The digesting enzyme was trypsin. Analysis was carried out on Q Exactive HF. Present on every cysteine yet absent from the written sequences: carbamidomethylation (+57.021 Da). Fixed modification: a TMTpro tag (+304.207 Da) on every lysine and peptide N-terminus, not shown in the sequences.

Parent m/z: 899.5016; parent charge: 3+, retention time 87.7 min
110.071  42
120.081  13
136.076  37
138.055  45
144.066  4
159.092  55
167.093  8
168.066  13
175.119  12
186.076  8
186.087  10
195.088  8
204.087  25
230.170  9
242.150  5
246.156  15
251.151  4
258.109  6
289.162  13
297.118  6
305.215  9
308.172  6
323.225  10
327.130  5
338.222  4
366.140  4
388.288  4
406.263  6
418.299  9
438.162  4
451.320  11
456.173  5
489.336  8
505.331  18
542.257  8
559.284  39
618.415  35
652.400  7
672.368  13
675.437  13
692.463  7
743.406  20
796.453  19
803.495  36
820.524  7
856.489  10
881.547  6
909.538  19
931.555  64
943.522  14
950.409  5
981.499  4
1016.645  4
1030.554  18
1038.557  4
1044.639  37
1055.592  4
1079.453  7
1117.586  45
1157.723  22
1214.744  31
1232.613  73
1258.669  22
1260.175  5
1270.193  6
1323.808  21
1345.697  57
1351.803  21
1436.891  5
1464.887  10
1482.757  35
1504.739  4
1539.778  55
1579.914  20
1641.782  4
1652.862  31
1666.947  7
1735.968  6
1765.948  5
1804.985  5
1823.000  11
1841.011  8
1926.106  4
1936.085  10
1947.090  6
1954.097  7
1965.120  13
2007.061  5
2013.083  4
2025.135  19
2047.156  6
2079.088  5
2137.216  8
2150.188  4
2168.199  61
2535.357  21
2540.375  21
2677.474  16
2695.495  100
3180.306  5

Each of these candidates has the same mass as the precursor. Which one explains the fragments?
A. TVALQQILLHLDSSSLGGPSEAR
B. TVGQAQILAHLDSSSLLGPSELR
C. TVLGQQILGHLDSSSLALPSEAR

The answer is C. Matched b and y ions stand at 5 for A, 5 for B and 32 for C.

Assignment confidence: high
Marked peaks:
- 1232.613: y12
- 931.555: b6
- 1345.697: y13
- 1539.778: y15
- 1117.586: y11
- 110.071: immonium H
- 559.284: y5
- 1044.639: b7
- 803.495: b5
- 618.415: b3
- 1482.757: y14
- 1214.744: b9
- 1652.862: y16
- 1157.723: b8
- 1323.808: a10
- 1351.803: b10
- 1579.914: b12
- 743.406: y7
- 2025.135: b17
- 1030.554: y10
- 505.331: b2
- 246.156: y2
- 943.522: y9
- 675.437: b4
- 672.368: y6
- 175.119: y1
- 1823.000: b15-H2O
- 856.489: y8
- 1464.887: b11
- 1936.085: b16-H2O
- 186.087: GQ internal
- 305.215: tag ion
- 542.257: y5-NH3
- 167.093: GH-CO internal
- 195.088: GH internal
- 1841.011: b15
- 1954.097: b16
- 1666.947: b13
- 406.263: b1
- 308.172: LGH internal
- 1735.968: b14-H2O
- 1765.948: y17
- 2079.088: y20
- 1436.891: a11
- 242.150: QI internal
- 1926.106: a16
- 251.151: HL internal
- 1016.645: a7